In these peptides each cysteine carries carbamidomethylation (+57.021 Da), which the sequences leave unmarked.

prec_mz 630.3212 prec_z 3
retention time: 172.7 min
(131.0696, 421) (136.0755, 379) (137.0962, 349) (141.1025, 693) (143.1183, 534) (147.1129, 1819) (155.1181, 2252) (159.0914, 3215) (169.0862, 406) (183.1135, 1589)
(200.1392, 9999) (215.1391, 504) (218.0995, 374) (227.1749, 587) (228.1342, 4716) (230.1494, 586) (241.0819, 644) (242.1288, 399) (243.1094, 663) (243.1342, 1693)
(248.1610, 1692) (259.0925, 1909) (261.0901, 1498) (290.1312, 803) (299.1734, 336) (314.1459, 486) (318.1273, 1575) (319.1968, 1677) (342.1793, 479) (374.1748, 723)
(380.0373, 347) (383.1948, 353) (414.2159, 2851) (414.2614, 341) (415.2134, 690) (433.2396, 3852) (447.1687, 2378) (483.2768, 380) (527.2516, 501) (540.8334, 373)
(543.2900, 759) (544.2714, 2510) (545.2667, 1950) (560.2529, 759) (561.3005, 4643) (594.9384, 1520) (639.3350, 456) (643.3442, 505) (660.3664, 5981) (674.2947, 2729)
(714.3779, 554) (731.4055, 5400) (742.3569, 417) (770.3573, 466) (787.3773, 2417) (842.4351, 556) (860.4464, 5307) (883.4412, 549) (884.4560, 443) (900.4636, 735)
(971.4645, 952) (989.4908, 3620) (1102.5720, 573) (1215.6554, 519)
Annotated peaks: 147.1129 -> y1; 159.0914 -> imm W; 200.1392 -> a2; 215.1391 -> internal-EL-CO; 227.1749 -> internal-LL; 228.1342 -> b2; 230.1494 -> y2-H2O; 241.0819 -> internal-EE-H2O; 243.1094 -> internal-QN; 243.1342 -> internal-EL; 248.1610 -> y2; 259.0925 -> internal-EE; 261.0901 -> internal-ME; 290.1312 -> internal-WM-CO; 299.1734 -> internal-AVQ; 314.1459 -> internal-QNA; 318.1273 -> internal-WM; 319.1968 -> y3; 342.1793 -> internal-VQN; 374.1748 -> internal-MEL; 414.2159 -> b3; 433.2396 -> y4; 447.1687 -> internal-WME; 543.2900 -> y5-H2O; 544.2714 -> y5-NH3; 560.2529 -> internal-IWME; 561.3005 -> y5; 643.3442 -> y6-NH3; 660.3664 -> y6; 674.2947 -> b5; 714.3779 -> y7-NH3; 731.4055 -> y7; 770.3573 -> b6-NH3; 787.3773 -> b6; 842.4351 -> y8-H2O; 860.4464 -> y8; 883.4412 -> b7-NH3; 900.4636 -> b7; 989.4908 -> y9; 1102.5720 -> y10; 1215.6554 -> y11
Suggested sequence: NIWMELLEEAVQNATK - 0.99
Error: +0.9 ppm | Explained intensity: 84% | Bond coverage: 13 of 15 | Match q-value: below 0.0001 | Order not shown by the fragments: N1-I2, M4-E5

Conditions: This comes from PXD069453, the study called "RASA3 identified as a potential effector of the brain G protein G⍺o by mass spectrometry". Source species: Mus musculus. Conditions of this sample: material: whole brain lysate immunoprecipitate; treatment: anti-Gαo IP, GDP; dose: 100 µM nucleotide; extract: gel plug in-gel tryptic digest. Digestion: trypsin. Tandem mass spectra were obtained on Q Exactive Plus by means of HCD fragmentation.